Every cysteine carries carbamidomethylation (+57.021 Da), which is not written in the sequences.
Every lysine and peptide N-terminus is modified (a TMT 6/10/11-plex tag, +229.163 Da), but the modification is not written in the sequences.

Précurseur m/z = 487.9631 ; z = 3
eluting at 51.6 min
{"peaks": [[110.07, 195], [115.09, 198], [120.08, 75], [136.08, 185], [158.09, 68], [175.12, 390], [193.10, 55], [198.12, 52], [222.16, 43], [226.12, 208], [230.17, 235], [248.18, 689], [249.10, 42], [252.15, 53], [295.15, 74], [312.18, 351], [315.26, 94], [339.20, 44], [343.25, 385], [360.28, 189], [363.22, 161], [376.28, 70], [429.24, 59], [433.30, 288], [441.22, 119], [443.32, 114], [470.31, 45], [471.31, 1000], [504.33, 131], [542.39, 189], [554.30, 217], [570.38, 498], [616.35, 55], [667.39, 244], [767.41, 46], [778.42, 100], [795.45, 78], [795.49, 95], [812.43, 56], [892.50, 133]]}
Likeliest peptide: LQVPQLLEHR 99%
Mods: only the fixed ones
Chemical formula: C63[13C]4H113N18[15N]O17
Precursor mass error: +0.6 ppm
Matched intensity: 67%
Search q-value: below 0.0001
Marked peaks:
mz,ion
471.31,b2
570.38,b3
175.12,y1
343.25,b1
312.18,y2
667.39,y5
230.17,intact tag
554.30,y4
226.12,int. PQ
110.07,immonium H
542.39,a3
892.50,y7
441.22,y3
443.32,a2
778.42,y6-NH3
795.49,b5
315.26,a1
795.45,y6
295.15,y2-NH3
158.09,y1-NH3
198.12,int. PQ-CO
339.20,int. PQL

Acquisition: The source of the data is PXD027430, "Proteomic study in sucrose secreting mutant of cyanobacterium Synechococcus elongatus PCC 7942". Origin (species): Synechococcus elongatus PCC 7942 = FACHB-805. Proteomic analysis of a Synechococcus elongatus PCC 7942 strain engineered for inducible sucrose secretion, to see how sucrose export changes the proteome. Samples were TMT-labelled and pooled, so the single run holds several conditions mixed together. Proteins were subjected to digestion with trypsin. MS/MS acquired on Q Exactive HF.